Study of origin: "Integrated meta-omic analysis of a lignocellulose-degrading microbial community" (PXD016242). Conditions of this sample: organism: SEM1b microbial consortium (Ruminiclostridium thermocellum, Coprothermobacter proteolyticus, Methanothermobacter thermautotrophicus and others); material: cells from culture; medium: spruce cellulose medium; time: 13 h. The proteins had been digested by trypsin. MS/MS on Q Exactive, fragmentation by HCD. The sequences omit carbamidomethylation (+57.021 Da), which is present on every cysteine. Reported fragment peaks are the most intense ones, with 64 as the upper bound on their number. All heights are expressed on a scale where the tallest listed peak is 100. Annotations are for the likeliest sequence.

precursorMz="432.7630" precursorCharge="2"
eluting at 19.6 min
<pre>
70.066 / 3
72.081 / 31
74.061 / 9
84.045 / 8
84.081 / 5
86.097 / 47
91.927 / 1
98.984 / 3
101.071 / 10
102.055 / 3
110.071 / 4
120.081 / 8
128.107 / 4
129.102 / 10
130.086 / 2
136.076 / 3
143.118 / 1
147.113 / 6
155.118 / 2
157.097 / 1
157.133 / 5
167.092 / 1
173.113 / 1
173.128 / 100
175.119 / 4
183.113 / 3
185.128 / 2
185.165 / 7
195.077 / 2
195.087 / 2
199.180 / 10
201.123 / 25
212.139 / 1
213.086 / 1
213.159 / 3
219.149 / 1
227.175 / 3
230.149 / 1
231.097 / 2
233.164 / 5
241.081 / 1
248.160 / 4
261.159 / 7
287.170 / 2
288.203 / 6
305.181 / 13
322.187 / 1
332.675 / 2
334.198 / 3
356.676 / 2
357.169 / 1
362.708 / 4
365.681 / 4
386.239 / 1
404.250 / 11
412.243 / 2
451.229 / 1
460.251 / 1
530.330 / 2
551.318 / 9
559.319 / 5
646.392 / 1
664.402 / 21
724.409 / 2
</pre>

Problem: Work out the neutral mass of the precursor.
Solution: Neutral mass = 2 × (m/z − 1.00728) = 863.511 Da.

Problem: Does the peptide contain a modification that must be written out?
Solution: Modifications to report: none.

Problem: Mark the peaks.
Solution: V immonium (72.081), a1 (74.061), K-NH3 immonium (84.081), L/I immonium (86.097), F immonium (120.081), y1-H2O (129.102), y1-NH3 (130.086), y1 (147.113), internal-VG (157.097), a2 (173.128), b2-H2O (183.113), internal-VL-CO (185.165), b2 (201.123), internal-VL (213.159), y2-H2O (230.149), internal-LF-CO (233.164), y2 (248.160), internal-LF (261.159), y3-H2O (287.170), y3 (305.181), y4-H2O (386.239), y4 (404.250), y5 (551.318), y6-H2O (646.392), y6 (664.402)

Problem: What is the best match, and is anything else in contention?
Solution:
- TVLFVGTK [secure]

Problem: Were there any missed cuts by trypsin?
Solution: No missed sites.

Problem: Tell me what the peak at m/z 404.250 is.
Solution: The peak at m/z 404.250 belongs to y4, i.e. the last 4 residues (VGTK), charge 1+.